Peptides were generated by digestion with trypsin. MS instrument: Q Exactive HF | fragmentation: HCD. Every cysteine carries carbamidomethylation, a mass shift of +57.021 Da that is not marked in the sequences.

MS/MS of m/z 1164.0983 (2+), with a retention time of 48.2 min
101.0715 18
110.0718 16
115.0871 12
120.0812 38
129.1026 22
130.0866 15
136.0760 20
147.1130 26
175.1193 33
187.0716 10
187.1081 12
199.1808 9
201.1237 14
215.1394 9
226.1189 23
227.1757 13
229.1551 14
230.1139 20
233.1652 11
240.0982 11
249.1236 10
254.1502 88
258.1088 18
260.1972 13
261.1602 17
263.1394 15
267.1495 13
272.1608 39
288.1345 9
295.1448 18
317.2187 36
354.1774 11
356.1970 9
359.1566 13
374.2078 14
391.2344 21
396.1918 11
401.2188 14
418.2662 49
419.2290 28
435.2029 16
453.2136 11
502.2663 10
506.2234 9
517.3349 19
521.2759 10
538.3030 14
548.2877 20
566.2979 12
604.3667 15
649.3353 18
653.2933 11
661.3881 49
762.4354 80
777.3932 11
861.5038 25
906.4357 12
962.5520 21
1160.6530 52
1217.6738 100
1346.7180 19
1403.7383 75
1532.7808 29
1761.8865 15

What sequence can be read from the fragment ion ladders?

Precursor m/z 1164.0983, charge 2+, neutral mass 2326.182 Da.

y-ion series, C-terminus onward, starting at 19.018 (water plus a proton):
y1 147.1130: +128.0952 = K
y2 260.1972: +113.0842 = L/I
y3 317.2187: +57.0215 = G
y4 418.2662: +101.0475 = T
y5 517.3349: +99.0687 = V
y6 604.3667: +87.0318 = S
y7 661.3881: +57.0214 = G
y8 762.4354: +101.0473 = T
y9 861.5038: +99.0684 = V
y10 962.5520: +101.0482 = T
y12 1160.6530: +198.1010 = a gap, perhaps P + T
y13 1217.6738: +57.0208 = G
y14 1346.7180: +129.0442 = E
y15 1403.7383: +57.0203 = G
y16 1532.7808: +129.0425 = E
y18 1761.8865: +229.1057 = a gap, perhaps Q + T
What is left from the last y ion to MH+: 565.30 = a gap that this step does not resolve

b ladder (N-terminus first), start = proton (1.007):
b ion 272.1608: +271.1535 = a gap that this step does not resolve
b ion 419.2290: +147.0682 = F
b ion 566.2979: +147.0689 = F

Result: <gap 271.1535>FF<gap 229.1057>EGEG<gap 198.1010>TVTGSVTGLK, incomplete where a mass is shown. Mass does not tell L from I, so L stands for either.

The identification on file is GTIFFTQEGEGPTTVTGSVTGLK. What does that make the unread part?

GTI accounts for the 271.1535 gap (calc. 271.153).
TQ accounts for the 229.1057 gap (calc. 229.106).
PT accounts for the 198.1010 gap (calc. 198.100).
The whole peptide comes to 2326.169 Da, against 2326.182 measured.

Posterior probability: 0.99
Fragment annotation: 1217.6738 is y13+, 254.1502 is b3-H2O+, 762.4354 is y8+, 1403.7383 is y15+, 1160.6530 is y12+, 418.2662 is y4+, 661.3881 is y7+, 272.1608 is b3+, 120.0812 is imm. F, 317.2187 is y3+, 1532.7808 is y16+, 419.2290 is b4+, 147.1130 is y1+, 861.5038 is y9+, 129.1026 is y1-H2O+, 391.2344 is a4+, 962.5520 is y10+, 230.1139 is internal TQ, 548.2877 is b5-H2O+, 517.3349 is y5+, 1346.7180 is y14+, 295.1448 is internal FF, 258.1088 is internal QE, 649.3353 is b6-H2O+, 101.0715 is imm. Q, 261.1602 is internal IF, 1761.8865 is y18+, 604.3667 is y6+, 130.0866 is y1-NH3+, 538.3030 is a5+, 401.2188 is b4-H2O+, 201.1237 is internal TV, 359.1566 is internal TQE, 260.1972 is y2+, 267.1495 is internal FF-CO, 906.4357 is b8-H2O+, 566.2979 is b5+, 187.1081 is internal SV, 233.1652 is internal IF-CO, 777.3932 is b7-H2O+, 396.1918 is internal FFT, 240.0982 is internal QE-H2O, 249.1236 is internal FT, 187.0716 is internal EG, 215.1394 is internal TI, 506.2234 is internal FTQE